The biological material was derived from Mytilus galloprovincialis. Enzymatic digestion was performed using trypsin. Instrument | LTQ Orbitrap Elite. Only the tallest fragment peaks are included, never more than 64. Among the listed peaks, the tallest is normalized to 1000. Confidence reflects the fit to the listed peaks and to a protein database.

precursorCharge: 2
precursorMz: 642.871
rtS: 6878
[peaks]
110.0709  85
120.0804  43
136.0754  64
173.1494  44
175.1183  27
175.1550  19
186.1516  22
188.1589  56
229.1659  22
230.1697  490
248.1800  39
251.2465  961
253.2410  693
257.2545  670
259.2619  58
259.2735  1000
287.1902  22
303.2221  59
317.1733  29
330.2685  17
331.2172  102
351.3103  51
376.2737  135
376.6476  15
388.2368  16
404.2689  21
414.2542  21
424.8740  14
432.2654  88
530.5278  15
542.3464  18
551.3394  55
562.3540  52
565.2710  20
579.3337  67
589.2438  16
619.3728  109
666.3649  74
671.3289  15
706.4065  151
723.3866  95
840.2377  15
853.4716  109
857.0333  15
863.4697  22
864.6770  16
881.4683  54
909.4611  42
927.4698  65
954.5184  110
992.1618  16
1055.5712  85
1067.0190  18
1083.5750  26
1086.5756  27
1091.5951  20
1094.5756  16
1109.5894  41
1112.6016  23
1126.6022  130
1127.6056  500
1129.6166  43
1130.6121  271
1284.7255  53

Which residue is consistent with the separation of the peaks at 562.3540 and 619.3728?
Taking the difference yields 57.0188, in agreement with glycine (G), residue mass 57.0215.

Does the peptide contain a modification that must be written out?
Yes, the peptide bears a TMT 6/10/11-plex tag on the N-terminus and a TMT 6/10/11-plex tag on K7.

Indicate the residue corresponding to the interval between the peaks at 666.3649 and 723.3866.
The residue mass of glycine (G) is 57.0215, which matches the gap of 57.0217.

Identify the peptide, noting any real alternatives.
[+229.1629]-TTFSGWK[+229.1629]
Posterior probability: 0.99

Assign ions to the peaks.
* 376.2737 = y1+
* 562.3540 = y2+
* 619.3728 = y3+
* 706.4065 = y4+
* 853.4716 = y5+
* 954.5184 = y6+
* 331.2172 = b1+
* 432.2654 = b2+
* 579.3337 = b3+
* 666.3649 = b4+
* 723.3866 = b5+
* 909.4611 = b6+
* 414.2542 = b2-H2O+
* 303.2221 = a1+
* 404.2689 = a2+
* 551.3394 = a3+
* 881.4683 = a6+
* 1284.7255 = parent+
* 120.0804 = imm(F)
* 230.1697 = tag ion

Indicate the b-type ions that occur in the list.
b1, b2, b3, b4, b5 and b6.

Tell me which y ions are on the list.
y1, y2, y3, y4, y5 and y6.